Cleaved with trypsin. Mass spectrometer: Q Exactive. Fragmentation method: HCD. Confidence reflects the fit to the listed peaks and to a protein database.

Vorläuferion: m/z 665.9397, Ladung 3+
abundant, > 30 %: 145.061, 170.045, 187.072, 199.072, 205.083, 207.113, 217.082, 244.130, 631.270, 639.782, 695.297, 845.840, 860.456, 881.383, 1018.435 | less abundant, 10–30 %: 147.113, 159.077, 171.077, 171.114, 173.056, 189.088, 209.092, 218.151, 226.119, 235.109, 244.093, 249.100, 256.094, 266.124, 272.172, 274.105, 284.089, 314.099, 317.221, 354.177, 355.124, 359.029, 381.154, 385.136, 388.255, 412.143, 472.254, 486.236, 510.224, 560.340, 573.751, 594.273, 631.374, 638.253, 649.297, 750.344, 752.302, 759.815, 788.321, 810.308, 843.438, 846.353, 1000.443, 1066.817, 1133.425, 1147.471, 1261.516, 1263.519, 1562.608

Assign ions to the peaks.
y2 (205.083), b2 (244.130), b5 (486.236), b6 (649.297), b7 (750.344), b8 (881.383), b9 (1018.435), b10(2+) (573.751), b11 (1261.516), b11(2+) (631.270), b12(2+) (695.297), b13(2+) (759.815), b14(2+) (788.321), b15(2+) (845.840), y2-18 (187.072), b2-18 (226.119), b3-18 (354.177), b5-17(2+) (235.109), b9-18 (1000.443), int(GDT-18) (256.094), int(GDT) (274.105), int(HQD) (381.154)

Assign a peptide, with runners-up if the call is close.
* KDQGGYTMHQDQEGDTDA | 99%

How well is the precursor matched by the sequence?
Calc. m/z 665.9377, error +3.0 ppm.

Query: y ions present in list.
y2.